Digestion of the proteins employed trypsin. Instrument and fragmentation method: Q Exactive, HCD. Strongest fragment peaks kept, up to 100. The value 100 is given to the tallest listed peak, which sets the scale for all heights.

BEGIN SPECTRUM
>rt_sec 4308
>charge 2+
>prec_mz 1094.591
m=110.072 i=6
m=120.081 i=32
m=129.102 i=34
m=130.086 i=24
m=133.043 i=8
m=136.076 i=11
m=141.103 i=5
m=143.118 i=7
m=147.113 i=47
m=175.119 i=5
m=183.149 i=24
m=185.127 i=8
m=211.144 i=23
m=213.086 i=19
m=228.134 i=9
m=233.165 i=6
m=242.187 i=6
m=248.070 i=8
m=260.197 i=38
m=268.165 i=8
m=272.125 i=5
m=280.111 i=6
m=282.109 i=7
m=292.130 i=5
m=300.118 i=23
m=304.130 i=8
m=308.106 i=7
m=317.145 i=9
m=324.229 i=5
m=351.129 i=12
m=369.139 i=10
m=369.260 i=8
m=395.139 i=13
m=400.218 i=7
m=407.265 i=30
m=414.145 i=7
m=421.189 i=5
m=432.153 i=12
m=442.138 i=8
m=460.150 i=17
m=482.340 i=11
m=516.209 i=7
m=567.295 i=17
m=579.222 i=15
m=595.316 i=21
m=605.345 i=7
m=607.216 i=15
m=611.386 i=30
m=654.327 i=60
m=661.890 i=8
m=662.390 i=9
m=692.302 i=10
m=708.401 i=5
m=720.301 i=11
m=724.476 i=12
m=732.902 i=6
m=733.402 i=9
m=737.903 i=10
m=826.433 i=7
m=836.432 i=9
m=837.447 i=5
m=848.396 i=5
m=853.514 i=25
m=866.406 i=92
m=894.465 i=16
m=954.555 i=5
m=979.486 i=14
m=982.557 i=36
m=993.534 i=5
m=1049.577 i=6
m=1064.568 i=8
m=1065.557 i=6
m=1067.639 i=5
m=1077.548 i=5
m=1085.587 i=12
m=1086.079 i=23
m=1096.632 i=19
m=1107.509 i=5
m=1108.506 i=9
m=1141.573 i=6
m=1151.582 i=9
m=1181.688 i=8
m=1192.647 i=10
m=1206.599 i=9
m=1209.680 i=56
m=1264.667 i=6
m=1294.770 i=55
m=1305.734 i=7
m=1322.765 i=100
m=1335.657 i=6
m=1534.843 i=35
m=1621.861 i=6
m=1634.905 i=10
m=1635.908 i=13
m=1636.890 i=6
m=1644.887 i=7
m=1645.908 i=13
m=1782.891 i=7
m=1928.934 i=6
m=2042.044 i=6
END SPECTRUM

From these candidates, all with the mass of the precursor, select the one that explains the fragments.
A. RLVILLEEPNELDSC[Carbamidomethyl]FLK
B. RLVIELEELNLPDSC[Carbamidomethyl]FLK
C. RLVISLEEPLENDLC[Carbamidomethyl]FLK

The answer is B. Series b and y, matched ions: 10 for A, 20 for B and 9 for C.

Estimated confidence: near certain, 99%
Labelled peaks: 120.08 [immonium F], 129.10 [y1-H2O], 130.09 [y1-NH3], 133.04 [immonium C(cam)], 147.11 [y1], 183.15 [LP-CO internal], 211.14 [LP internal], 213.09 [PD internal], 228.13 [LN internal], 242.19 [y2-H2O], 248.07 [SC[Carbamidomethyl] internal], 260.20 [y2], 280.11 [C[Carbamidomethyl]F-CO internal], 282.11 [PDS-H2O internal], 300.12 [PDS internal], 308.11 [C[Carbamidomethyl]F internal], 369.26 [b3], 395.14 [SC[Carbamidomethyl]F internal], 407.27 [y3], 421.19 [C[Carbamidomethyl]FL internal], 460.15 [PDSC[Carbamidomethyl] internal], 482.34 [b4], 567.30 [y4], 605.35 [b10^2], 607.22 [PDSC[Carbamidomethyl]F internal], 611.39 [b5], 654.33 [y5], 661.89 [b11^2], 662.39 [b11^2+i], 720.30 [PDSC[Carbamidomethyl]FL internal], 724.48 [b6], 848.40 [y7-H2O], 853.51 [b7], 866.41 [y7], 954.56 [a8], 979.49 [y8], 982.56 [b8], 1085.59 [precursor-H2O^2], 1086.08 [precursor-NH3^2], 1181.69 [a10], 1192.65 [b10-NH3], 1209.68 [b10], 1294.77 [a11], 1305.73 [b11-NH3], 1322.77 [b11], 1335.66 [y11], 1534.84 [b13], 2042.04 [b17]